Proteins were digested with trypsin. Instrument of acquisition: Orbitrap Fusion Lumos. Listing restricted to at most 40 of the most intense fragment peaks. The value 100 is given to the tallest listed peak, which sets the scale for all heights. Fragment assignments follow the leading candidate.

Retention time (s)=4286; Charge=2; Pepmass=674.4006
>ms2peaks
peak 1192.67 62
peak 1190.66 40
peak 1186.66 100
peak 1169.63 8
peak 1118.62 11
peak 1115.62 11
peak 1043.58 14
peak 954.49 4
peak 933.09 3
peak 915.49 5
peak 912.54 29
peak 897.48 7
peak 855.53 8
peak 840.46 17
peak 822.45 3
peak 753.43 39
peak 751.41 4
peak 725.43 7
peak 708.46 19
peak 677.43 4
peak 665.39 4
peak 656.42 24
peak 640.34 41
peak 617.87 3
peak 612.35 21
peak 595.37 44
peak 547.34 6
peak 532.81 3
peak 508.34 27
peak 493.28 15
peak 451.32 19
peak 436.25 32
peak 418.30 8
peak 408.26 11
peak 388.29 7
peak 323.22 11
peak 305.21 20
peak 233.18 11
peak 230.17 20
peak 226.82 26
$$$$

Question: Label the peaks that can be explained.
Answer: 595.37 -> y3 | 640.34 -> b3 | 753.43 -> b4 | 436.25 -> b1 | 912.54 -> y6 | 508.34 -> y2 | 612.35 -> a3 | 305.21 -> tag ion | 708.46 -> y4 | 451.32 -> y1 | 840.46 -> b5 | 493.28 -> b2 | 408.26 -> a1 | 855.53 -> y5 | 725.43 -> a4 | 897.48 -> b6 | 665.39 -> p-H2O(2+) | 822.45 -> b5-H2O

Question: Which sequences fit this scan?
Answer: {"[+304.2071]-MGFLSGK[+304.2071]": "very high"}

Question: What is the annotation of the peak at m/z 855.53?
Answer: The peak at m/z 855.53 is the ion y5, which here means the last 5 residues (FLSGK), charge 1+.

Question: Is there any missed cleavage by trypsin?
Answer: None present.

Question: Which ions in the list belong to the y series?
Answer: y1, y2, y3, y4, y5 and y6.

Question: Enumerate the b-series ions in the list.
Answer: b1, b2, b3, b4, b5 and b6.